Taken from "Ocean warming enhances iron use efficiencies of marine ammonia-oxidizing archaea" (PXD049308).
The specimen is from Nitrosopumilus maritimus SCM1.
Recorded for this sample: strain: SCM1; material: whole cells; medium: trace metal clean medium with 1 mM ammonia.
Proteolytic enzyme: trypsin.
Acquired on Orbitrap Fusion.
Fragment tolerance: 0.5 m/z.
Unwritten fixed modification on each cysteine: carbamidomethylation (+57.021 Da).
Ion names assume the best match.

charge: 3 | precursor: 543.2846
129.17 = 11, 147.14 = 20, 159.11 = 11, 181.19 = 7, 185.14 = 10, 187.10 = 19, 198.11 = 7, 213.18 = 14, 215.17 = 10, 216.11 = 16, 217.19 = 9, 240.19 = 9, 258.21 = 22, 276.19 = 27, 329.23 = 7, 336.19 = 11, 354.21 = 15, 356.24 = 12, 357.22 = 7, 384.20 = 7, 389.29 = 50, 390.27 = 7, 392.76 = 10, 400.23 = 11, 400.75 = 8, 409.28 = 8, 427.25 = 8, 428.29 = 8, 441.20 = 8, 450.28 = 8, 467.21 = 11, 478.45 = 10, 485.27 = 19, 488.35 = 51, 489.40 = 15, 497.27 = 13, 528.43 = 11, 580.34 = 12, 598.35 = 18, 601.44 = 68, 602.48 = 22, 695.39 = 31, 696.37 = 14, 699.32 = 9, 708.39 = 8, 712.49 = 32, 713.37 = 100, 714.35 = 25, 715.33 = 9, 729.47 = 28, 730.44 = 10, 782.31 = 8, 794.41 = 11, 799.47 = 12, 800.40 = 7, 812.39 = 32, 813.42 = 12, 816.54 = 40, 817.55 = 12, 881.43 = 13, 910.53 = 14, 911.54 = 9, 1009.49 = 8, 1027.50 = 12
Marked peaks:
129.17	y1-H2O
147.14	y1
258.21	y2-H2O
276.19	y2
336.19	b3-H2O
354.21	b3
389.29	y3
390.27	y3 iso1
441.20	b8-H2O++
450.28	b8++
467.21	b4-H2O
485.27	b4
488.35	y4
489.40	y4 iso1
580.34	b5-H2O
598.35	b5
601.44	y5
602.48	y5 iso1
695.39	b6-H2O
696.37	b6-H2O iso1
712.49	y6-NH3
713.37	b6
714.35	b6 iso1
729.47	y6
730.44	y6 iso1
794.41	b7-H2O
799.47	y7-NH3
800.40	y7-NH3 iso1
812.39	b7
813.42	b7 iso1
816.54	y7
817.55	y7 iso1
881.43	b8-H2O
1009.49	b9-H2O
1027.50	b9
Peptide candidates:
  ESHMIDVSQLVIEK (99%)
Chemical formula: C70H118N18O24S
Measured neutral mass: 1626.832 Da